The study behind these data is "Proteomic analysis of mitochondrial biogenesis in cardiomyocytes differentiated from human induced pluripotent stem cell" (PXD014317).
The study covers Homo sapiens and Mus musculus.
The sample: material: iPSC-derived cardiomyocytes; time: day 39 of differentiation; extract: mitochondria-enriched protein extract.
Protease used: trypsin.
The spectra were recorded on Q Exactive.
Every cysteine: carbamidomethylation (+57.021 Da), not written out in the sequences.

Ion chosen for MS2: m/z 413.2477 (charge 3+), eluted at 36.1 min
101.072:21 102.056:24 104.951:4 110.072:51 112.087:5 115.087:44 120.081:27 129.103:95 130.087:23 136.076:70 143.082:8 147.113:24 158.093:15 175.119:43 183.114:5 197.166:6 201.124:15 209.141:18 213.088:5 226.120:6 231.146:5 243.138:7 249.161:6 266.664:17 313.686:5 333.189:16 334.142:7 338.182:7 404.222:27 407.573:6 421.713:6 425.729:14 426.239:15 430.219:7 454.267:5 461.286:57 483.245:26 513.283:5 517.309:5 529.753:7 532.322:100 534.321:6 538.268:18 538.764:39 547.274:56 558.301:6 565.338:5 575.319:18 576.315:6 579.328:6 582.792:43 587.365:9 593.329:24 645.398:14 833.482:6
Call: KIYSTLAGTRK
Match confidence: 0.99
PTMs: none | Error: +1.8 ppm | Share of listed intensity explained: 42% | Bonds covered: 5 of 10 | Stretches of unproven order: K1-Y3, S4-T5, G8-R10
Peak annotations:
- y5, 532.322
- y1-H2O, 129.103
- immonium Y, 136.076
- y4, 461.286
- b5, 593.329
- y1, 147.113
- y1-NH3, 130.087
- b5-H2O, 575.319
- y5²⁺, 266.664
- y6, 645.398
- prec-NH3³⁺, 407.573
- y8, 833.482
- immonium R-NH3, 112.087
- a5, 565.338
- y4²⁺, 231.146